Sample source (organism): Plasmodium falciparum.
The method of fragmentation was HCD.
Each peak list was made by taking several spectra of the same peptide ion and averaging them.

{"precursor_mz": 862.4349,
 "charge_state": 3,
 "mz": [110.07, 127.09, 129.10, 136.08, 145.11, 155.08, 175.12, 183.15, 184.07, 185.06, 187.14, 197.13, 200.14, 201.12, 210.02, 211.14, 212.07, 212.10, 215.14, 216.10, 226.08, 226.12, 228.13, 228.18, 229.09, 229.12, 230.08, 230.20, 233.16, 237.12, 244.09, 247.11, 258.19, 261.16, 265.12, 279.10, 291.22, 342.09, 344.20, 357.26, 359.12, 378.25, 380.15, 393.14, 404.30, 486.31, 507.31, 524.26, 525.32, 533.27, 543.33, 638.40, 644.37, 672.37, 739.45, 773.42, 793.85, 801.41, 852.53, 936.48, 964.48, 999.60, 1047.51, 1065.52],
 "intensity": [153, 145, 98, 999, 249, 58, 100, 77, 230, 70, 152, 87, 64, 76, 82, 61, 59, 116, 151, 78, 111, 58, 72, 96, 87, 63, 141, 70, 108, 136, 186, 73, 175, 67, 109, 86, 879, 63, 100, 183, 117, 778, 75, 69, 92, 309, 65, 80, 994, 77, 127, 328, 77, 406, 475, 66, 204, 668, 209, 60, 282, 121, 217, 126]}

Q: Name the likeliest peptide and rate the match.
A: (+144.10)-LVEGEEYTYDNEFLTIFSK(+144.10)
How sure: 0.99
Not ruled out: none close

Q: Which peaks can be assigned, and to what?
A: 136.08 -> immonium Y; 525.32 -> y3; 291.22 -> y1; 378.25 -> y2; 801.41 -> b6; 739.45 -> y5; 672.37 -> b5; 638.40 -> y4; 486.31 -> b3; 964.48 -> b7; 145.11 -> intact tag; 1047.51 -> b8-H2O; 852.53 -> y6; 244.09 -> NE internal; 357.26 -> b2; 258.19 -> b1; 187.14 -> LT-CO internal; 215.14 -> LT internal; 230.08 -> DN internal; 237.12 -> YT-CO internal; 543.33 -> b4; 1065.52 -> b8; 999.60 -> y7; 359.12 -> DNE internal; 226.08 -> NE-H2O internal; 265.12 -> YT internal; 233.16 -> FL-CO internal; 197.13 -> LT-H2O internal; 279.10 -> YD internal; 216.10 -> NE-CO internal; 644.37 -> a5; 201.12 -> VE-CO internal; 380.15 -> TYD internal; 247.11 -> YT-H2O internal; 230.20 -> a1; 393.14 -> YDN internal; 261.16 -> FL internal; 773.42 -> a6; 507.31 -> y3-H2O; 229.12 -> VE internal; 936.48 -> a7